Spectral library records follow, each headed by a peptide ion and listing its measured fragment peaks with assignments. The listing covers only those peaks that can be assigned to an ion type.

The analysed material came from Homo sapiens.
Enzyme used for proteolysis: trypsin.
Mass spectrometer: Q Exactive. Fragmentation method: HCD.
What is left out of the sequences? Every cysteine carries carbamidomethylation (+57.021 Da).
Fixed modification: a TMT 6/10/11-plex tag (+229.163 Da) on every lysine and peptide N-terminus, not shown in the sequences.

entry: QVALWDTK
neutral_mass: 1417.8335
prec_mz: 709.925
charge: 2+
peaks:
  159.092: 3  # imm(W)
  230.171: 100  # cleaved tag
  330.235: 18  # a1
  358.230: 53  # b1
  376.277: 28  # y1
  429.303: 9  # a2
  457.297: 26  # b2
  477.325: 48  # y2
  500.343: 4  # a3
  528.336: 37  # b3
  592.351: 16  # y3
  613.426: 3  # a4
  641.421: 22  # b4
  700.927: 3  # prec-H2O^2
  701.419: 4  # prec-NH3^2
  778.429: 18  # y4
  827.500: 5  # b5
  891.518: 11  # y5
  942.526: 17  # b6
  962.553: 14  # y6
  1043.573: 2  # b7
  1061.620: 12  # y7
Reliability: confident, 99%

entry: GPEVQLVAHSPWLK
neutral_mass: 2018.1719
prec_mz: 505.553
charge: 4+
peaks:
  101.072: 17  # imm(Q)
  110.072: 100  # imm(H)
  159.092: 12  # imm(W)
  230.171: 24  # cleaved tag
  287.192: 8  # b1
  296.134: 3  # internal AHS
  308.173: 3  # internal VAH
  376.277: 51  # y1
  412.255: 3  # internal QLVA
  485.294: 11  # a3
  489.361: 13  # y2
  513.289: 38  # b3
  584.361: 5  # a4
  612.358: 11  # b4
  675.441: 4  # y3
  740.416: 6  # b5
  772.494: 17  # y4
  859.529: 6  # y5
Reliability: confident, 99%

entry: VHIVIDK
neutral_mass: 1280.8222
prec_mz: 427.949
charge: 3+
peaks:
  110.072: 27  # imm(H)
  230.170: 36  # cleaved tag
  233.652: 16  # b2^2
  290.194: 3  # b3^2
  301.244: 13  # a1
  329.239: 42  # b1
  376.276: 41  # y1
  438.304: 14  # a2
  466.298: 100  # b2
  491.304: 31  # y2
  551.387: 4  # a3
  579.383: 13  # b3
  604.388: 32  # y3
  678.452: 3  # b4
  703.456: 11  # y4
Reliability: confident, 99%